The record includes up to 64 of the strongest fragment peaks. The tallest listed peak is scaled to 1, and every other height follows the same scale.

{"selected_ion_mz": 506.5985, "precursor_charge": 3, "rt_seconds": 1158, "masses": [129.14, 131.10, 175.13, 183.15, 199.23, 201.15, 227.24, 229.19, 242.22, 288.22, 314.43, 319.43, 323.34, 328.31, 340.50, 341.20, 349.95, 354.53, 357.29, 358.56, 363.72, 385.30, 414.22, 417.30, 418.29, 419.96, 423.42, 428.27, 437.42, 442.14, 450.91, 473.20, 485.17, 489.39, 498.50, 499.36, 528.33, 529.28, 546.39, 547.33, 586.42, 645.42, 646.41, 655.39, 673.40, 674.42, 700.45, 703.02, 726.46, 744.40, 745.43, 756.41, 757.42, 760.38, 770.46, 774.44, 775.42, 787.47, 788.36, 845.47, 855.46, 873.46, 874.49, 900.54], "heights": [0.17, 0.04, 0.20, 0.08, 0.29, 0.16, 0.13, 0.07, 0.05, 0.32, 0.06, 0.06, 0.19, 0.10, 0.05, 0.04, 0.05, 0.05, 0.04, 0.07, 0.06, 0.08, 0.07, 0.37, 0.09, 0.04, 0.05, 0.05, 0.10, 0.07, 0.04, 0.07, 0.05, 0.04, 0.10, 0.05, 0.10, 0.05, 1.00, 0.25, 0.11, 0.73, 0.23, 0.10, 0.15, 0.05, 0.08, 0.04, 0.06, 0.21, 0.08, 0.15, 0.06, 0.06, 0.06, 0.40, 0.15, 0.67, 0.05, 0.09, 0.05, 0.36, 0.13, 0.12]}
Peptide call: IKEAGSSAEVEELR
Assignment confidence: 0.99
Molecular formula: C63H108N18O25 | Calculated mass: 1516.7733 Da | Intensity explained: 65% | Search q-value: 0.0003 | Protein's organism: Ruminiclostridium cellulolyticum | Order taken from the database: E3-S6
Annotated peaks:
175.13 → y1
242.22 → b2
288.22 → y2
323.34 → y5++
328.31 → b7-H2O++
417.30 → y3
418.29 → y3 isotope
423.42 → y7++
428.27 → b9-H2O++
437.42 → b9++
528.33 → y4-H2O
546.39 → y4
547.33 → y4 isotope
586.42 → b6
645.42 → y5
646.41 → y5 isotope
655.39 → b7-H2O
673.40 → b7
674.42 → b7 isotope
703.02 → y13++
726.46 → b8-H2O
744.40 → b8
745.43 → b8 isotope
756.41 → y6-H2O
774.44 → y6
775.42 → y6 isotope
845.47 → y7
855.46 → b9-H2O
873.46 → b9
874.49 → b9 isotope

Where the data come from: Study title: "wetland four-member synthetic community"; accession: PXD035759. Sample conditions: organism: Ruminiclostridium cellulolyticum + Desulfovibrio vulgaris + Methanospirillum hungatei + Methanosaeta concilii; strain: H10 + Hildenborough + JF-1 + GP6; material: cells (quad-culture cell pellet); medium: modified VM medium with 10 g/L cellulose. The enzyme used for digestion was trypsin. Instrument = LTQ Orbitrap Elite; fragmentation = HCD. Fragments were measured at unit resolution, so match them within 0.5 m/z.